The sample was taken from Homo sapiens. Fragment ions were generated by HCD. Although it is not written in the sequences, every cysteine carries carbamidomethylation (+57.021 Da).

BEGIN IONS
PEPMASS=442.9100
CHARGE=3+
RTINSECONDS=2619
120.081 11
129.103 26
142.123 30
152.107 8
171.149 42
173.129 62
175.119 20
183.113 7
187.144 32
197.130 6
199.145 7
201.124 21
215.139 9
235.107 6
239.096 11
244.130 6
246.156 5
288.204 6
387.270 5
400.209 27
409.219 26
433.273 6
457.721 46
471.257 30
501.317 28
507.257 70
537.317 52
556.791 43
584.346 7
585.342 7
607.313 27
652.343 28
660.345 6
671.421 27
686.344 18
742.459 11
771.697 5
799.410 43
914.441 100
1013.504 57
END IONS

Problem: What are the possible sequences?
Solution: LTVVDFDKFSR
Estimated confidence: 90%

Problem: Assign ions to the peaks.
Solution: y7 (914.44) | y8++ (507.26) | internal TV-CO (173.13) | y8 (1013.50) | y4 (537.32) | y7++ (457.72) | y9++ (556.79) | y6 (799.41) | internal VV-CO (171.15) | a2 (187.14) | y5 (652.34) | y10++ (607.31) | y6++ (400.21) | y3 (409.22) | internal TV (201.12) | y1 (175.12) | F immonium (120.08) | b2 (215.14) | internal VV (199.15) | internal TV-H2O (183.11) | internal DK (244.13) | internal FS (235.11) | b2-H2O (197.13)

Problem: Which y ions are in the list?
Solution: y1, y3, y4, y5, y6, y7, y8, y9 and y10.